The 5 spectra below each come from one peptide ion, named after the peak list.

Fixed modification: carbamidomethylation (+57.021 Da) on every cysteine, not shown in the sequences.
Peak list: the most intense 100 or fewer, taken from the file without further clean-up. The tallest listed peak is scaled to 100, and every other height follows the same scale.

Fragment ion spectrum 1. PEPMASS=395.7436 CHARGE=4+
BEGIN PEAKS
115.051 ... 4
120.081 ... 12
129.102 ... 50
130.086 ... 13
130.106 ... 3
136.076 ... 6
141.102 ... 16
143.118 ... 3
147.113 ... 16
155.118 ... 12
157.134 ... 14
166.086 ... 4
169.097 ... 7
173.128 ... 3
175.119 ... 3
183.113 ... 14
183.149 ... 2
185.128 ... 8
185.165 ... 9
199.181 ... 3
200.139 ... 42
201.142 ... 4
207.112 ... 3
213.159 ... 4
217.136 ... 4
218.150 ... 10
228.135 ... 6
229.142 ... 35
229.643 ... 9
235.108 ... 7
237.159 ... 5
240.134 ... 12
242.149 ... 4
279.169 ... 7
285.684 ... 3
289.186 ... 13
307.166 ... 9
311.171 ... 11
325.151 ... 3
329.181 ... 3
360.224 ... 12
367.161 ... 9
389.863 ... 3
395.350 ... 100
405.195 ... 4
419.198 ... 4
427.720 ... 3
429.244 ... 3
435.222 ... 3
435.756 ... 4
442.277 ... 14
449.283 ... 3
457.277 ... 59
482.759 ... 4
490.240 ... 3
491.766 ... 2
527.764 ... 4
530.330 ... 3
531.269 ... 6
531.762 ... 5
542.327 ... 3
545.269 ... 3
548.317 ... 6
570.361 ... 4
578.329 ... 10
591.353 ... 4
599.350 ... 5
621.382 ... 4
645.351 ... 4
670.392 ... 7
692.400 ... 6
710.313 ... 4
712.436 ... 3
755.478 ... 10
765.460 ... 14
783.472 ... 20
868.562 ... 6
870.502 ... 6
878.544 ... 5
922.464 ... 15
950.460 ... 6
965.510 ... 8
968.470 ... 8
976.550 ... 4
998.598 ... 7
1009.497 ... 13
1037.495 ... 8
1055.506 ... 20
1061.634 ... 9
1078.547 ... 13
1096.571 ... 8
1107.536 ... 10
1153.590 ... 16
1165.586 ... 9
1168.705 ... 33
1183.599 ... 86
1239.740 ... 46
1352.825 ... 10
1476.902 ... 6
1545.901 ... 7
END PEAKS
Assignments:
m/z 147.113: y1 +K
m/z 218.150: y2 +A
m/z 289.186: y3 +A
m/z 360.224: y4 +A
m/z 457.277: y5 +P
m/z 229.142: y5 2+
m/z 570.361: y6 +L
m/z 285.684: y6 2+
m/z 870.502: y9 +GDK
m/z 435.756: y9 2+
m/z 998.598: y10 +K
m/z 1168.705: y12 +GL
m/z 1239.740: y13 +A
m/z 1352.825: y14 +L
m/z 228.135: b2 +NI
m/z 129.102: y1-H2O
m/z 130.086: y1-NH3
m/z 200.139: a2
m/z 240.134: internal PAA
m/z 242.149: internal LAG
m/z 311.171: internal PAAA
m/z 429.244: internal KGDK
m/z 130.106: y1-H2O M+1
m/z 201.142: a2 M+1
m/z 229.643: y5 2+ M+1
Potential peptides:
1) NILAGLKGDKLPAAAK, probability 0.99
Molecular formula: C71H126N20O20 | Calculated mass: 1578.9457 Da | Error: -0.3 ppm | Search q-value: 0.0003 | Protein: Glyoxylate reductase/hydroxypyruvate reductase (NEMVEDRAFT_v1g185114, A7S382) | Position in protein: 307-322 | Organism: Nematostella vectensis | Observed mass: 1578.945 Da

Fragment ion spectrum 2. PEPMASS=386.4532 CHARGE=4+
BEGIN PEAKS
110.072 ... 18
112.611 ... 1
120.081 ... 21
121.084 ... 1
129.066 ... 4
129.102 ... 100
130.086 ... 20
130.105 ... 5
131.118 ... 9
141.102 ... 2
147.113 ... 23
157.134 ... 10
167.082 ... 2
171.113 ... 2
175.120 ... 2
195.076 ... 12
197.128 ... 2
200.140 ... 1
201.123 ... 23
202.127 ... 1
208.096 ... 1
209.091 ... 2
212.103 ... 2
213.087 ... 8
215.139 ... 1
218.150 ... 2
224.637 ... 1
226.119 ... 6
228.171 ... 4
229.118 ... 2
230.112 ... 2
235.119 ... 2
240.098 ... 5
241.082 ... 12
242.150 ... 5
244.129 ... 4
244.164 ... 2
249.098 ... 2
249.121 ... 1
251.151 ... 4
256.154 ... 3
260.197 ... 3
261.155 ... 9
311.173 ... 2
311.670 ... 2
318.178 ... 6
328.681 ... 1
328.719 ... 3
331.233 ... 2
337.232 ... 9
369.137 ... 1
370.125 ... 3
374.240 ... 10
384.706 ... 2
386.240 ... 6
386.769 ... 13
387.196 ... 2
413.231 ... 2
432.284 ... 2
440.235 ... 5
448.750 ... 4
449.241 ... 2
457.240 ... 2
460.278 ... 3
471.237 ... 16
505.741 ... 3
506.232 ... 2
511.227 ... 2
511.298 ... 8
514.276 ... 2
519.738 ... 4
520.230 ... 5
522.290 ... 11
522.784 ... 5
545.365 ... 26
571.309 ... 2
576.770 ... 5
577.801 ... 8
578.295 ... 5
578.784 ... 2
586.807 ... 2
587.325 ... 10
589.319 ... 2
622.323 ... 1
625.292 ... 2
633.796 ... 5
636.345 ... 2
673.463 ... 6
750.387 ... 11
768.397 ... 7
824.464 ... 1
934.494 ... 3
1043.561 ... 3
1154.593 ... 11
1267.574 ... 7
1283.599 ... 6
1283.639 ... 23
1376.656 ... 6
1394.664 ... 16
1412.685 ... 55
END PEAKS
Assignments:
m/z 147.113: y1 +K
m/z 261.155: y2 +N
m/z 374.240: y3 +L
m/z 511.298: y4 +H
m/z 256.154: y4 2+
m/z 768.397: y6 +EQ
m/z 384.706: y6 2+
m/z 448.750: y7 2+ +K
m/z 1043.561: y8 +F
m/z 522.290: y8 2+
m/z 586.807: y9 2+ +E
m/z 242.150: b2 +LQ
m/z 129.102: y1-H2O
m/z 130.086: y1-NH3
m/z 244.129: y2-NH3
m/z 622.323: y5-NH3
m/z 311.670: y5-NH3 2+
m/z 750.387: y6-H2O
m/z 440.235: y7-NH3 2+
m/z 1154.593: y9-H2O
m/z 577.801: y9-H2O 2+
m/z 578.295: y9-NH3 2+
m/z 1283.639: y10-H2O
m/z 1412.685: y11-NH3
m/z 576.770: b9-NH3 2+
m/z 251.151: internal HL
m/z 110.072: imm(H)
m/z 120.081: imm(F)
m/z 121.084: imm(F) M+1
m/z 130.105: y1-H2O M+1
Potential peptides:
1) LQEEFKEQHLNK, probability 0.99
Molecular formula: C68H107N19O22 | Calculated mass: 1541.7838 Da | Error: -0.1 ppm | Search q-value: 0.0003 | Protein: glutathione transferase (NEMVEDRAFT_v1g236609, A7RT47) | Position in protein: 119-130 | Organism: Nematostella vectensis | Observed mass: 1541.784 Da

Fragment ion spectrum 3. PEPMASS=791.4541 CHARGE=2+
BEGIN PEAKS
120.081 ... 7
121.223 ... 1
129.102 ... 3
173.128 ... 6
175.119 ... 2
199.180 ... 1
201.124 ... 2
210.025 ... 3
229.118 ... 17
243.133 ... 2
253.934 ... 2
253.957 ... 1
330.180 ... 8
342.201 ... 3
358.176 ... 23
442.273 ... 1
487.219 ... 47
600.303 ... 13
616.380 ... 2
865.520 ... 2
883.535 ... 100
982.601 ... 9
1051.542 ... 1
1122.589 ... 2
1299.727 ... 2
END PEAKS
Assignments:
m/z 175.119: y1 +R
m/z 616.380: y5
m/z 883.535: y8 +PGI
m/z 442.273: y8 2+
m/z 982.601: y9 +V
m/z 358.176: b3 +[Gln->pyro-Glu]-QFV
m/z 487.219: b4 +E
m/z 600.303: b5 +L
m/z 865.520: y8-H2O
m/z 330.180: a3
m/z 173.128: internal TV-CO
m/z 201.124: internal TV
m/z 229.118: internal VE
m/z 243.133: internal EL
m/z 342.201: internal VEL
m/z 120.081: imm(F)
Potential peptides:
1) [Gln->pyro-Glu]-QFVELVPGIIQTVR, probability 0.90
Molecular formula: C74H120N18O20 | Calculated mass: 1580.8926 Da | Error: +0.6 ppm | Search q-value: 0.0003 | Protein: Importin-5 (NEMVEDRAFT_v1g235624, A7SKV7) | Position in protein: 195-208 | Organism: Nematostella vectensis | Observed mass: 1580.894 Da

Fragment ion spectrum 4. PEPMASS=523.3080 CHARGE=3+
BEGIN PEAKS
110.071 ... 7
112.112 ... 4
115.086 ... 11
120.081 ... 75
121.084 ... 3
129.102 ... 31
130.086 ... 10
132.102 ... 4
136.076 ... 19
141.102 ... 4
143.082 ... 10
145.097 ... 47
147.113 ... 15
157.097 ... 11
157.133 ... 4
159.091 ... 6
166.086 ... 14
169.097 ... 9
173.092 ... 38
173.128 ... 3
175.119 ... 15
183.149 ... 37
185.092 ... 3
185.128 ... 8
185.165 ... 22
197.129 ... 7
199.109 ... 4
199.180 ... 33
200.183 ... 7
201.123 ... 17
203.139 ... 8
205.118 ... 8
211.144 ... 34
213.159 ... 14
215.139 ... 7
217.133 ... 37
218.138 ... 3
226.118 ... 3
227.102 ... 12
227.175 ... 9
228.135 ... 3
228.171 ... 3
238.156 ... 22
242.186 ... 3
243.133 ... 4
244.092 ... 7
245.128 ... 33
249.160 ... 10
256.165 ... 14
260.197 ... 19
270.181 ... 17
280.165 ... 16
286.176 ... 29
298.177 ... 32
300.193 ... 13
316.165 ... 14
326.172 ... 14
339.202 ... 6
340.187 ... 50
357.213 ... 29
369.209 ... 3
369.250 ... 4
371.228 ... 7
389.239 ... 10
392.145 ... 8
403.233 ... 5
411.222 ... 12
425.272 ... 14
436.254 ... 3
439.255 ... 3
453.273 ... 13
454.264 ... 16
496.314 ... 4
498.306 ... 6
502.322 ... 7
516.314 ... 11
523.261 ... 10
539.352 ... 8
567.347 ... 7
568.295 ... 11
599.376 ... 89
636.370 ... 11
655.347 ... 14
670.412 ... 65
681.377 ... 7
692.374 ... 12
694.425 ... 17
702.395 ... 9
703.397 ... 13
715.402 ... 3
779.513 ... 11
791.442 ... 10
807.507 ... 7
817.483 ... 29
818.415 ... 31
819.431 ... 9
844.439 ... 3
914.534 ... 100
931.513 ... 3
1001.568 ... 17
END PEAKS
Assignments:
m/z 147.113: y1 +K
m/z 260.197: y2 +I
m/z 389.239: y3 +E
m/z 502.322: y4 +L
m/z 599.376: y5 +P
m/z 300.193: y5 2+
m/z 670.412: y6 +A
m/z 817.483: y7 +F
m/z 914.534: y8 +P
m/z 1001.568: y9 +S
m/z 173.092: b2 +TA
m/z 286.176: b3 +L
m/z 357.213: b4 +A
m/z 454.264: b5 +P
m/z 567.347: b6 +L
m/z 129.102: y1-H2O
m/z 130.086: y1-NH3
m/z 242.186: y2-H2O
m/z 371.228: y3-H2O
m/z 339.202: b4-H2O
m/z 436.254: b5-H2O
m/z 636.370: b7-H2O
m/z 145.097: a2
m/z 539.352: a6
m/z 141.102: internal AP-CO
m/z 157.097: internal SP-CO
m/z 157.133: internal AL-CO
m/z 169.097: internal AP
m/z 173.128: internal LS-CO
m/z 183.149: internal PL-CO
m/z 185.092: internal SP
m/z 185.128: internal AL
m/z 201.123: internal LS
m/z 211.144: internal PL
m/z 215.139: internal LE-CO
m/z 217.133: internal PF-CO
m/z 243.133: internal LE
m/z 245.128: internal PF
m/z 256.165: internal ALA
m/z 280.165: internal PLS-H2O
m/z 298.177: internal PLS
m/z 316.165: internal PFA
m/z 340.187: internal PLE
m/z 411.222: internal APLE
m/z 453.273: internal PLEI
m/z 655.347: internal PFAPLE
m/z 120.081: imm(F)
m/z 121.084: imm(F) M+1
m/z 218.138: internal PF-CO M+1
Potential peptides:
1) TALAPLSPFAPLEIK, probability 0.99
Molecular formula: C75H122N16O20 | Calculated mass: 1566.9021 Da | Error: +0.0 ppm | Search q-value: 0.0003 | Protein: RRM domain-containing protein (NEMVEDRAFT_v1g54798, A7SIE8) | Position in protein: 125-139 | Organism: Nematostella vectensis | Observed mass: 1566.902 Da

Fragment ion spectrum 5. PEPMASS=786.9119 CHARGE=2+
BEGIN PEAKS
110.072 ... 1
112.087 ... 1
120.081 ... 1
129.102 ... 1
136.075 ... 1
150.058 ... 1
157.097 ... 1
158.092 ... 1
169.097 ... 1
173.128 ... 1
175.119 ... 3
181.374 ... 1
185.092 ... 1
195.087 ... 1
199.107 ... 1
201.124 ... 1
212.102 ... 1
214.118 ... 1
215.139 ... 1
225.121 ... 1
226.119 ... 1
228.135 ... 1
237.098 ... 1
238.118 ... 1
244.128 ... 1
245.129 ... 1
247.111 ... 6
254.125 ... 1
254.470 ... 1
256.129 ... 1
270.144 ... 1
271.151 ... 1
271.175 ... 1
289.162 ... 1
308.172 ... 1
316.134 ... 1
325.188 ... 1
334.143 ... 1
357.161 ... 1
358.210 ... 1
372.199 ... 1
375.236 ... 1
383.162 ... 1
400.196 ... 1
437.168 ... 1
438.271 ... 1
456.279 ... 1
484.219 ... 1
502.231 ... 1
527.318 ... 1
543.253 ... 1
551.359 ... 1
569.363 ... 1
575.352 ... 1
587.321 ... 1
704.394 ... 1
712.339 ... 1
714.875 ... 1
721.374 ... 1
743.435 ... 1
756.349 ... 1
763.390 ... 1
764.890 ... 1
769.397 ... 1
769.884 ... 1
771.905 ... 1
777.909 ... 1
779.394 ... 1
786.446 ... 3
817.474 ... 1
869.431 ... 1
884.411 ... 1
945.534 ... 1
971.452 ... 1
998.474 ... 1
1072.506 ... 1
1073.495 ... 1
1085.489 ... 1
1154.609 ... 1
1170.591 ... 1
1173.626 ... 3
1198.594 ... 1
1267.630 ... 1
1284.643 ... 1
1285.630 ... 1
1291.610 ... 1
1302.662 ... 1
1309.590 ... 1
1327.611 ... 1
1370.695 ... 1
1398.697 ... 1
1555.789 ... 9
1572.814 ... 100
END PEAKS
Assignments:
m/z 175.119: y1 +R
m/z 375.236: y3 +SI
m/z 575.352: y5 +SL
m/z 704.394: y6 +E
m/z 817.474: y7 +L
m/z 945.534: y8 +Q
m/z 1173.626: y10 +PM
m/z 587.321: y10 2+
m/z 1302.662: y11 +E
m/z 271.151: b2 +NR
m/z 400.196: b3 +E
m/z 756.349: b6 +PMQ
m/z 869.431: b7 +L
m/z 998.474: b8 +E
m/z 1085.489: b9 +S
m/z 543.253: b9 2+
m/z 1198.594: b10 +L
m/z 1285.630: b11 +S
m/z 1398.697: b12 +I
m/z 158.092: y1-NH3
m/z 271.175: y2-NH3
m/z 358.210: y3-NH3
m/z 1284.643: y11-H2O
m/z 721.374: y12-NH3 2+
m/z 254.125: b2-NH3
m/z 383.162: b3-NH3
m/z 1267.630: b11-H2O
m/z 372.199: a3
m/z 1170.591: a10
m/z 777.909: precursor-H2O 2+
m/z 1572.814: precursor
m/z 112.087: imm(R-NH3)
Potential peptides:
1) NREPMQLESLSIR, probability 0.90
Molecular formula: C65H113N21O22S | Calculated mass: 1571.8090 Da | Error: +0.2 ppm | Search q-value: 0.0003 | Observed mass: 1571.809 Da

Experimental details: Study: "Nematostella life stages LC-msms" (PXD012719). This one is from Nematostella vectensis. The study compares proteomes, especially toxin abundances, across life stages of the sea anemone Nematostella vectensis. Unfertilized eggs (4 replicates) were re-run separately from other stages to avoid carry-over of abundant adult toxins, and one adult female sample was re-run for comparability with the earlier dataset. The proteins underwent trypsin digestion. Recorded on Q Exactive. These are deconvoluted peaks, so an ion of higher charge, the precursor included, can appear at its 1+ m/z.